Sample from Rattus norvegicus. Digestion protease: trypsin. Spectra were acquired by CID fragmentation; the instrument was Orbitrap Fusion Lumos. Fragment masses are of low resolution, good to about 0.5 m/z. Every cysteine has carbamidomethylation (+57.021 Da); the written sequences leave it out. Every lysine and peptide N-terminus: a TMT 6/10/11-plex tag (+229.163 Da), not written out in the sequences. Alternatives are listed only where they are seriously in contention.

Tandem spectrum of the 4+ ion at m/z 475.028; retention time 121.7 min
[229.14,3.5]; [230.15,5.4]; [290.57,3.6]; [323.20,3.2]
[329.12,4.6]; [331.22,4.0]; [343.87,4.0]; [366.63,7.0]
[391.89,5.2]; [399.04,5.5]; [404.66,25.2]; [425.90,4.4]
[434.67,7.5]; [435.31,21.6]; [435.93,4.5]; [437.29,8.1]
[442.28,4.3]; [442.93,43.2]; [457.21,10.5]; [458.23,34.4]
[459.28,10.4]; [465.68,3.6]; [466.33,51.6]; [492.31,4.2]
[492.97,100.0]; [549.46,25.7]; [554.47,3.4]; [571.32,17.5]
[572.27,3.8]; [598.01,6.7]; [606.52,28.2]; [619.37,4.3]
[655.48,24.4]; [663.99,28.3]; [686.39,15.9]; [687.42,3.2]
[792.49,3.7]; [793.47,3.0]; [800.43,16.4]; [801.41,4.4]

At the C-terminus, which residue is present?
R, that is, arginine.

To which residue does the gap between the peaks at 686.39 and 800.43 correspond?
Gap: 114.04 | Match: asparagine (N) | Residue mass: 114.04

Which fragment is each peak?
331.22 is a1, 404.66 is y8^3+, 435.31 is y5^2+, 442.93 is y9^3+, 457.21 is b6^2+, 458.23 is b2, 459.28 is b2 isotope, 492.97 is y6^2+, 549.46 is y7^2+ or b8-H2O^2+, 571.32 is b3, 572.27 is b3 isotope, 606.52 is y8^2+, 663.99 is y9^2+, 686.39 is b4, 687.42 is b4 isotope, 800.43 is b5, 801.41 is b5 isotope

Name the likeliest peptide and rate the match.
1. EVLDNLDSHLKR: 99%

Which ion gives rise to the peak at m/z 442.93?
m/z 442.93 = y9^3+; the last 9 residues (DNLDSHLKR), charge 3+.

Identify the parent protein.
L-gulonolactone oxidase (Gulo, P10867), residues 201 to 212.